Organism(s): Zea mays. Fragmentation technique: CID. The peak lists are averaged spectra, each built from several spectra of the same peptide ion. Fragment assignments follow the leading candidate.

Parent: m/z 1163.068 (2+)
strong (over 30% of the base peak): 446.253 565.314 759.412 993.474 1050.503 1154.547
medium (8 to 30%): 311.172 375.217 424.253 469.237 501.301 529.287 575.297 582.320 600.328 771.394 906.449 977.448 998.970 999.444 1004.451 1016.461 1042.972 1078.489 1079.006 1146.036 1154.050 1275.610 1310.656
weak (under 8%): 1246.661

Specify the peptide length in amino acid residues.
The peptide is 23 residues long.

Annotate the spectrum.
1050.50: y10, 1154.55: parent-NH3++, 446.25: y4, 759.41: y7, 993.47: y9, 424.25: b5-H2O, 575.30: y5, 529.29: b6, 1154.05: parent-H2O++, 582.32: b7-H2O, 311.17: b4-H2O, 600.33: b7, 1275.61: b13, 906.45: y8, 771.39: b9, 1310.66: y12, 501.30: a6, 375.22: y3, 998.97: y19++, 1246.66: y12-CH4SO

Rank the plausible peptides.
AVASISAGNDEFIGSM[Oxidation]IAEAIDK [99%]